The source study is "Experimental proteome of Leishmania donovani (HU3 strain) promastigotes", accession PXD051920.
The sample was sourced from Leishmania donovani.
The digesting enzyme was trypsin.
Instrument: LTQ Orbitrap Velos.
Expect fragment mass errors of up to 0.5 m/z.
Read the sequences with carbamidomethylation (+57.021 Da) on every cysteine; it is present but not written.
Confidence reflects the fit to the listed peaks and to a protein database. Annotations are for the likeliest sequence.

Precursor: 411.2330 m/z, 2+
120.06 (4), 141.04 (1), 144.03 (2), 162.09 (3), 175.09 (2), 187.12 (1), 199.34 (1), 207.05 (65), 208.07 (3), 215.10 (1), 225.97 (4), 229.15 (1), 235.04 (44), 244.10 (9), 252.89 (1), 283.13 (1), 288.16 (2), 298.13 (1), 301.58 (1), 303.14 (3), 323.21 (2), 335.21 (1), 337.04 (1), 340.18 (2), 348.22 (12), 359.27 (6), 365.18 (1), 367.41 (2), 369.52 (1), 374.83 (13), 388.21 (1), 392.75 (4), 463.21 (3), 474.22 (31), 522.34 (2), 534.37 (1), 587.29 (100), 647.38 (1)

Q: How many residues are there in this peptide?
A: It has 7 residues.

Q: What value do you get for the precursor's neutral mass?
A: 820.451 Da, the result of (m/z minus 1.00728) times 2.

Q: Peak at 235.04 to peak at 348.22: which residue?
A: The gap equals 113.18 and corresponds to leucine or isoleucine (L/I), which has a residue mass of 113.08.

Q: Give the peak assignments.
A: y5+ at 587.29 | a2+ at 207.05 | b2+ at 235.04 | y4+ at 474.22 | b3+ at 348.22 | y3+ at 359.27 | Imm-F at 120.06 | b4+ at 463.21 | y1+ at 175.09 | y2+ at 288.16

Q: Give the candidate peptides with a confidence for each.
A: SFLDALR [very strong, 99%]